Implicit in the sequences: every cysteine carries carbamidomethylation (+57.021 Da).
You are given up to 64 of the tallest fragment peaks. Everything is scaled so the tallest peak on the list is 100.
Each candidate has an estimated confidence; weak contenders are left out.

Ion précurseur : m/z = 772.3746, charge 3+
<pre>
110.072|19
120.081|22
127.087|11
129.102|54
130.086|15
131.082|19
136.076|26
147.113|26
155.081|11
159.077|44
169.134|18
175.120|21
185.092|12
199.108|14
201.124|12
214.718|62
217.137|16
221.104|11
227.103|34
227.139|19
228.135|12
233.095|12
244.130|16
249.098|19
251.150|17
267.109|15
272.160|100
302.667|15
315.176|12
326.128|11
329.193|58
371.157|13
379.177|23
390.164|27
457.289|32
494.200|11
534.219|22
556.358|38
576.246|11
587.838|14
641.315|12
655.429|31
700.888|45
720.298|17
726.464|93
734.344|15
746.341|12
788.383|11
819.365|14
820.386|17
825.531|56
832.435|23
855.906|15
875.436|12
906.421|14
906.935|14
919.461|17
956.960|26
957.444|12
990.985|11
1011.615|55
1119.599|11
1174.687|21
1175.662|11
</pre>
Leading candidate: SALMTTATAADNTFSPIKDM[Oxidation]GR - high
Mods: oxidation on M20
Molecular formula: C96H159N27O35S2
Precursor error: +3.7 ppm
Species: Brachypodium distachyon
Neutral mass: 2314.102 Da
Order not fixed by the main ion series: S1-A2, T8-A9, N12-S15, P16-K18, M20-G21
Assigned peaks: 120.08 (imm(F)) | 131.08 (a2) | 159.08 (b2) | 175.12 (y1) | 244.13 (int ATA) | 272.16 (b3) | 315.18 (y3-64) | 379.18 (y3) | 494.20 (y4) | 641.32 (y11^2) | 734.34 (y13^2) | 820.39 (y15^2) | 832.44 (y7) | 855.91 (y16^2) | 906.42 (y17^2) | 919.46 (b10) | 956.96 (y18^2)

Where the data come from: The origin of the sample is Brachypodium distachyon. Enzymatic digestion was performed using trypsin. Instrument = Q Exactive HF; fragmentation = HCD.